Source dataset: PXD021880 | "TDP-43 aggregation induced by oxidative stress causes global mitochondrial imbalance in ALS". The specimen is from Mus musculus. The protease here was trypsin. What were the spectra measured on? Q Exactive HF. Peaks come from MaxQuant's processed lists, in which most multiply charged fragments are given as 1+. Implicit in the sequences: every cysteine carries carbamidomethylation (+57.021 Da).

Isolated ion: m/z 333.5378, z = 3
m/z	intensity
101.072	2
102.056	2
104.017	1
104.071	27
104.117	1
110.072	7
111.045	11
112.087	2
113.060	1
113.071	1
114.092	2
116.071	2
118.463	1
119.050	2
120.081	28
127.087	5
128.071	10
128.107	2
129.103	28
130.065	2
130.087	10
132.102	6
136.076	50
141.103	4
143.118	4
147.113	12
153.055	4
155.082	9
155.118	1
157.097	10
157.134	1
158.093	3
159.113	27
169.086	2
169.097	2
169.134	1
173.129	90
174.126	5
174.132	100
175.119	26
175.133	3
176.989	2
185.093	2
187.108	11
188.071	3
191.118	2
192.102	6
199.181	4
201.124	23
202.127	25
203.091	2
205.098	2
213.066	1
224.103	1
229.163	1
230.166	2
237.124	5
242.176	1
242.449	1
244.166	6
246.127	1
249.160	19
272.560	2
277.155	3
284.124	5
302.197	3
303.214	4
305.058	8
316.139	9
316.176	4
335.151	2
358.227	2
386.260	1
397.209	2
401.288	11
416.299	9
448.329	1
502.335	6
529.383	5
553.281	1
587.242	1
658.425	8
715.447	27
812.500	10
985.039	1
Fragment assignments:
y1 175.119
y2 303.214
y3 416.299
y4 529.383
y5 658.425
y6 715.447
y6++ 358.227
y7 812.500
b2 187.108
y1-NH3 158.093
b2-H2O 169.097
a2 159.113
imm. E 102.056
imm. R-NH3 112.087
What it could be:
1) VSPGEILKR, probability 99%
Chemical formula: C44H79N13O13 | Theoretical neutral mass: 997.5920 Da | Precursor error: -0.5 ppm | Explained intensity: 18% | Bonds covered: 7 of 8 | From protein: RRP15-like protein (Rrp15, Q9CYX7) | Protein positions: 10-18 | Observed mass: 997.592 Da | Stretches of unproven order: V1-S2